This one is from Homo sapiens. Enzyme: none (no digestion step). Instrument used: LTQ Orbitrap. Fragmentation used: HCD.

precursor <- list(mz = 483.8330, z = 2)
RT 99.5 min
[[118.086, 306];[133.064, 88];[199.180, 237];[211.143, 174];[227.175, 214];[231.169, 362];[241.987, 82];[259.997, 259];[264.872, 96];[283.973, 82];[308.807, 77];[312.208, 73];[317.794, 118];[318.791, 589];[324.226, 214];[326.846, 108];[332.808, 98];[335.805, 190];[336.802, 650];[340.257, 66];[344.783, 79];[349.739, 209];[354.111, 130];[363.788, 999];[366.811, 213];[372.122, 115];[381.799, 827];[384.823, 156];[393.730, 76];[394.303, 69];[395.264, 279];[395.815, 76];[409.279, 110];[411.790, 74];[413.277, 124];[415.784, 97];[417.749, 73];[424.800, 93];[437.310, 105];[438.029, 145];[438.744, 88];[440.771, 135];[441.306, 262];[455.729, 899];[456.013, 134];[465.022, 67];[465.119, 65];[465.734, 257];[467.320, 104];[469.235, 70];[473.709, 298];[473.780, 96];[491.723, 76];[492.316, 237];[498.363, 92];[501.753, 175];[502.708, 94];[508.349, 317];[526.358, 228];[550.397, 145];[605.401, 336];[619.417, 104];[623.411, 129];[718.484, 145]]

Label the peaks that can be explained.
ion	m/z
y1	118.086
y2	231.169
y4	441.306
b2	227.175
b3	340.257
b5	526.358
b6	623.411
b4-H2O	409.279
b5-H2O	508.349
b6-H2O	605.401
b7-H2O	718.484
a2	199.180
a5	498.363
internal-PLL	324.226
internal-LLSV	413.277

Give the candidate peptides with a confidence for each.
ILLSVPLLV
Assignment confidence: confident, 99%
Alternatives: none in contention

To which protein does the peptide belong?
Coatomer subunit alpha (COPA, P53621), residues 1032 to 1040.